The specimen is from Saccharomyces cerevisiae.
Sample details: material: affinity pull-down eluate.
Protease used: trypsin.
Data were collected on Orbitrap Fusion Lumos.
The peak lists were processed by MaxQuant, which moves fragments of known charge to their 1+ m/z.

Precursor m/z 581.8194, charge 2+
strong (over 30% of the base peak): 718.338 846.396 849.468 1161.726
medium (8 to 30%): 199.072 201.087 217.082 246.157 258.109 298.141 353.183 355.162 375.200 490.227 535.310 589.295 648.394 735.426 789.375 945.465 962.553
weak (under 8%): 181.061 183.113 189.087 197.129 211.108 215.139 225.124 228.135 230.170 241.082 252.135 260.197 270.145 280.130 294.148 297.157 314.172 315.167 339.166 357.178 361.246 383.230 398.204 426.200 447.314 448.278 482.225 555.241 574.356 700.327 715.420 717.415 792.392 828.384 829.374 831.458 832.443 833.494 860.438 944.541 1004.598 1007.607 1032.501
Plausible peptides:
1. AEINSLSSTIK, high
Mods: none; Share of listed intensity explained: 26%; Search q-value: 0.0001; From protein: E3 ubiquitin-protein ligase BRE1 (BRE1, Q07457); Observed mass: 1161.624 Da
Marked peaks:
b2: 201.087
y2: 260.197
int. INS-H2O: 297.157
b3: 314.172
int. INS: 315.167
int. EIN-H2O: 339.166
int. EIN: 357.178
y3: 361.246
y4: 448.278
y5: 535.310
y6: 648.394
y7-H2O: 717.415
y7: 735.426
y8-H2O: 831.458
y8-NH3: 832.443
y8: 849.468
y9-H2O: 944.541
y9: 962.553